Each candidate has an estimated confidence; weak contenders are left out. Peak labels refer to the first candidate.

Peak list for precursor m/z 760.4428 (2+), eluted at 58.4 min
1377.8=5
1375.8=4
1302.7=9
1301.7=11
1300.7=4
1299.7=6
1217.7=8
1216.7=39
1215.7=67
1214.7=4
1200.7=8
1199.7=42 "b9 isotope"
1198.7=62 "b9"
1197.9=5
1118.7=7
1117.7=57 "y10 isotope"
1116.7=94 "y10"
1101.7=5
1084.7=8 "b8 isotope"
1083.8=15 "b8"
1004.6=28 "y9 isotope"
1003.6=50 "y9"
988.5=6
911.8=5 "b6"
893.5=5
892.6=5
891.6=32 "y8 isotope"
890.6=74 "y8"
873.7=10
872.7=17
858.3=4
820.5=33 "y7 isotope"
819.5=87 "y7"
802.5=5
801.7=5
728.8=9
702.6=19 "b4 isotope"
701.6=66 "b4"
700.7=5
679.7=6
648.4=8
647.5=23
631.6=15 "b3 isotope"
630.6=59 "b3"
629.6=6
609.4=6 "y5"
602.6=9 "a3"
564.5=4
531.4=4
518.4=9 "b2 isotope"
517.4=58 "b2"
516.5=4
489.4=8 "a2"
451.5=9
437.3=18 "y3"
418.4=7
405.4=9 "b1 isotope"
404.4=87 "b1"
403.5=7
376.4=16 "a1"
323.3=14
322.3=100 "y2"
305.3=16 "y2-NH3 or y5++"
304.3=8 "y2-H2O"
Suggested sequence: [iTRAQ8plex]-VLLAPLGDDFR - firm
Monoisotopic mass: 1518.8713 Da
Error: -0.2 ppm
Neutral mass: 1518.871 Da
Stretches of unproven order: P5-L6, G7-D8, F10-R11

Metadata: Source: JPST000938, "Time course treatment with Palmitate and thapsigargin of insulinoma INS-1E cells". Source organism: Rattus rattus. Recorded for this sample: material: INS-1E insulinoma cells; strain: INS-1E. Digestion was done with trypsin. Acquisition details: instrument LTQ Orbitrap Velos, fragmentation CID. Expect fragment mass errors of up to 0.5 m/z.